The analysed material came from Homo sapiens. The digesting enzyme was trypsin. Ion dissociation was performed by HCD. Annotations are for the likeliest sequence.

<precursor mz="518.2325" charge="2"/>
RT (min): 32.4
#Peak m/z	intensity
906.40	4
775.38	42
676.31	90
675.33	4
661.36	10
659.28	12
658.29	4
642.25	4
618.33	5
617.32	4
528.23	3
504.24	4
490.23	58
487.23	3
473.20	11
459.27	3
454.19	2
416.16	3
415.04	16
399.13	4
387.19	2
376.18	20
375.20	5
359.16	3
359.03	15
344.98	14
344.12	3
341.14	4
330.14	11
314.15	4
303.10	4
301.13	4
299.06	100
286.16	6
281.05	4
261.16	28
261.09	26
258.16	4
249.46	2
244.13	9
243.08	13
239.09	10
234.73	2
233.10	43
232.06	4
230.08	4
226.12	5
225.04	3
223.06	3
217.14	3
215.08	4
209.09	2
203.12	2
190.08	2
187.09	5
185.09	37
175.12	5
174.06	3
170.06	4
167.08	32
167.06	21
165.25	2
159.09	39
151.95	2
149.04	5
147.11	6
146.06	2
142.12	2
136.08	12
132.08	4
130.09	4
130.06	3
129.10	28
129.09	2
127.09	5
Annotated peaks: y1 +K at 147.11; y2 +N at 261.16; y3 +N[Deamidated] at 376.18; y4 +N at 490.23; y5 +W at 676.31; y6 +V at 775.38; y7 +M at 906.40; b2 +EM at 261.09; y1-H2O at 129.10; y1-NH3 at 130.09; y2-NH3 at 244.13; y3-NH3 at 359.16; y4-NH3 at 473.20; y5-NH3 at 659.28; y5-NH3++ at 330.14; b2-H2O at 243.08; b4-H2O at 528.23; a2 at 233.10; int NN[Deamidated] at 230.08; int VW-CO at 258.16; int VW at 286.16; int NN[Deamidated]N at 344.12; int WNN[Deamidated] at 416.16; immonium W at 159.09
Top hit: EMVWNN[Deamidated]NK, 95%
Mods: deamidation on N6; Chemical formula: C44H66N12O15S; Intensity explained: 54%; Bond coverage: 7 of 7; Source protein: Cilia- and flagella-associated protein 45 (CFAP45, Q9UL16); Organism: Homo sapiens; Stretches of unproven order: none